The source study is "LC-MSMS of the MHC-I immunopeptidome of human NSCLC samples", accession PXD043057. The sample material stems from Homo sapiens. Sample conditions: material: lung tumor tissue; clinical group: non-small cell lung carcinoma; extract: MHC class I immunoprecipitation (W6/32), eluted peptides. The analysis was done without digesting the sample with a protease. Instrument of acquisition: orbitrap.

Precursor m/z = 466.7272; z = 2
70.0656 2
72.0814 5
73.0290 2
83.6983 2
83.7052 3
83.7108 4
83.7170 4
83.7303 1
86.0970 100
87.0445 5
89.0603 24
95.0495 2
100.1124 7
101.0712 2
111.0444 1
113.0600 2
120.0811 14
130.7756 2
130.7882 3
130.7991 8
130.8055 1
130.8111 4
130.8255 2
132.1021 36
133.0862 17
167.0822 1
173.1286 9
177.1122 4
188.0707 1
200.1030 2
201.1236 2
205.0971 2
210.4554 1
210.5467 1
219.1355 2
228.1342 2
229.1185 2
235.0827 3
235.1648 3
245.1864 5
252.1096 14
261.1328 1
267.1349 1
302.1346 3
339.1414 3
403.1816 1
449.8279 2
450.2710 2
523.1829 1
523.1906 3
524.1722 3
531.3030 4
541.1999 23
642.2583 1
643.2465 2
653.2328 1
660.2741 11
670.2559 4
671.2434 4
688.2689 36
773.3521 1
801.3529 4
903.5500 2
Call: NHSSDFLL
Probability: 99%
Competing matches: none in contention
Modifications: none
Molecular formula: C41H61N11O14
Precursor mass error: -0.1 ppm
Share of listed intensity explained: 62%
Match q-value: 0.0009
Taxon: Homo sapiens
Order not shown by the fragments: N1-H2, S4-D5
Peak identities:
ion	m/z
imm(L/I)	86.10
imm(F)	120.08
y1	132.10
b2-NH3	235.08
y2	245.19
b2	252.11
b3	339.14
b5-H2O	523.19
b5-NH3	524.17
b5	541.20
a6	660.27
b6-H2O	670.26
b6-NH3	671.24
b6	688.27
b7	801.35